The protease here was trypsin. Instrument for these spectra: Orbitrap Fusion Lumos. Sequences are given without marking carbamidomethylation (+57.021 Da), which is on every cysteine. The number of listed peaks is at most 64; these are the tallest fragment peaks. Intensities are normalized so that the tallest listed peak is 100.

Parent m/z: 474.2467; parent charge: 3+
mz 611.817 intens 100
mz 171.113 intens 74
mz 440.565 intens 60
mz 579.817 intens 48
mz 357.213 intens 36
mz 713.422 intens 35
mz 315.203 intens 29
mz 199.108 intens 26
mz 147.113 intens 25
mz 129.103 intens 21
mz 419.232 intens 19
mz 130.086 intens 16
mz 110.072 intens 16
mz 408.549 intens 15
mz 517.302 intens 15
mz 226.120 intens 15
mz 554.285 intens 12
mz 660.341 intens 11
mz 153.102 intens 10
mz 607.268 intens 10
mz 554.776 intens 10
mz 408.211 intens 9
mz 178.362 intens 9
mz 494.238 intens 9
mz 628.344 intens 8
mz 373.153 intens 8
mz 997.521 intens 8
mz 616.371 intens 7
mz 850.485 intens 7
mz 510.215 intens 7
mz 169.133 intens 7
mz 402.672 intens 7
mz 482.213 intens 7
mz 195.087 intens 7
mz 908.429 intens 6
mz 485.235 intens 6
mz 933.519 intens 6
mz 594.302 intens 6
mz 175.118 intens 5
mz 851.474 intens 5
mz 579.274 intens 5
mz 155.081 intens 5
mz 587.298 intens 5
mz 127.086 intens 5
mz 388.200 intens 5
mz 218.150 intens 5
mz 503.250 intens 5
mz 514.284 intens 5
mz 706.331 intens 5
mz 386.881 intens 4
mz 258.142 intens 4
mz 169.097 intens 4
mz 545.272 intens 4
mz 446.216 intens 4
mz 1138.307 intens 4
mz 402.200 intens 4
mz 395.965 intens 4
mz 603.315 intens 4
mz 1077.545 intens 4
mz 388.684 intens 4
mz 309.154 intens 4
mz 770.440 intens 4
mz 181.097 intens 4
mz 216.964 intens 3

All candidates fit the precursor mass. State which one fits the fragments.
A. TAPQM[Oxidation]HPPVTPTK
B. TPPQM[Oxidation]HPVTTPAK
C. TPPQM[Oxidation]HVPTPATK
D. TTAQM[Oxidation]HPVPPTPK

The answer is TPPQM[Oxidation]HPVTTPAK, option B.

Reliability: 99%
Ion assignments: 147.113 y1+, 218.150 y2+, 315.203 y3+, 517.302 y5+, 616.371 y6+, 713.422 y7+, 357.213 y7++, 850.485 y8+, 997.521 y9+, 611.817 y11++, 408.211 y11+++, 660.341 y12++, 440.565 y12+++, 199.108 b2+, 503.250 b9++, 129.103 y1-H2O+, 130.086 y1-NH3+, 933.519 y9-CH4SO+, 554.285 y10-H2O++, 554.776 y10-NH3++, 579.817 y11-CH4SO++, 628.344 y12-CH4SO++, 181.097 b2-H2O+, 494.238 b9-H2O++, 171.113 a2+, 169.097 internal PA, 226.120 internal PQ, 373.153 internal PQM[Oxidation], 510.215 internal PQM[Oxidation]H, 607.268 internal PPQM[Oxidation]H, 706.331 internal PQM[Oxidation]HPV, 110.072 H immonium